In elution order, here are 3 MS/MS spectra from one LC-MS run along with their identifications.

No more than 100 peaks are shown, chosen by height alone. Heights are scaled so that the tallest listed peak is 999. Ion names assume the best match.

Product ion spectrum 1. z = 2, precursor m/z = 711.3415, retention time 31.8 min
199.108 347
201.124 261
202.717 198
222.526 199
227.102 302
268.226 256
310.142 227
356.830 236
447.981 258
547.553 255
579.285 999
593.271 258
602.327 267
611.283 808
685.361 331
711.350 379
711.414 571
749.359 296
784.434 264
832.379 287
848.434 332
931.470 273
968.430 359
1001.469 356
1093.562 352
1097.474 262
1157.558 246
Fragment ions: y5 = 602.33, y6 +M(ox) = 749.36, y7 +V = 848.43, y10++ +PEM(ox) = 611.28, b2 +VT = 201.12, y6-CH4SO = 685.36, y7-CH4SO = 784.43, y8-CH4SO = 931.47, y10-CH4SO = 1157.56, y10-CH4SO++ = 579.29
Top candidate: VTPEM(ox)VM(ox)AQVER, probability 0.90
Explained intensity: 44%; Source protein: Phospholipase C/D domain-containing protein (CT0571, Q8KEW1); Location: 94-105; Organism: Chlorobaculum tepidum; Measured neutral mass: 1420.668 Da

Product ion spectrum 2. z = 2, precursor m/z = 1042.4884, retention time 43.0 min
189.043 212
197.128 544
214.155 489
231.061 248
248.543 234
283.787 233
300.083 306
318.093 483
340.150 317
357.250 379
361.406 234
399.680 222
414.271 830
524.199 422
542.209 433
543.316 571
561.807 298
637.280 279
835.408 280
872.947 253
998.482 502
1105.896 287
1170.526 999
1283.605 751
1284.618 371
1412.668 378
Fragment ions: y3 +PIK = 357.25, y4 +G = 414.27, y5 +E = 543.32, y7 +YE = 835.41, y8 +Y = 998.48, y10 +GD = 1170.53, y11 +L = 1283.61, y12 +E = 1412.67, b3-NH3 = 340.15, b5-NH3 = 542.21, a2 = 214.16, DD internal = 231.06, DDS-H2O internal = 300.08, DDS internal = 318.09, y11 M+1 = 1284.62
Top candidate: QIDDSLELGDYYEEGPIK, probability 0.90
Explained intensity: 70%; Source protein: Transcription termination/antitermination protein NusA (nusA, Q8KFT2); Location: 103-120; Organism: Chlorobaculum tepidum; Measured neutral mass: 2082.962 Da

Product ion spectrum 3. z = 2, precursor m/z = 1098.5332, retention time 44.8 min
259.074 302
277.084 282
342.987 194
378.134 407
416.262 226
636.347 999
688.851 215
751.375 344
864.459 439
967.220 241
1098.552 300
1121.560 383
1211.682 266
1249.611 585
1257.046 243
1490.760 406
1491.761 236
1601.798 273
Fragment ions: y3 +QIR = 416.26, y5 +GY = 636.35, y6 +D = 751.38, y7 +I = 864.46, y9 +QE = 1121.56, y10 +Q = 1249.61, y12 +QL = 1490.76, b2 +M(ox)E = 277.08, b3 +T = 378.13, y13-NH3 = 1601.80, b2-H2O = 259.07, y12 M+1 = 1491.76
Top candidate: M(ox)ETSIQQLQQEIDGYQIR, probability 0.99
Explained intensity: 77%; Source protein: Phenylalanine--tRNA ligase alpha subunit (pheS, Q8KAM6); Location: 1-18; Organism: Chlorobaculum tepidum; Measured neutral mass: 2195.052 Da

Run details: Origin (species): Chlorobaculum tepidum TLS. Sample details: material: extracellular sulfur globules; time: 40 hours post incubation. The protease used was trypsin. Acquired with HCD fragmentation.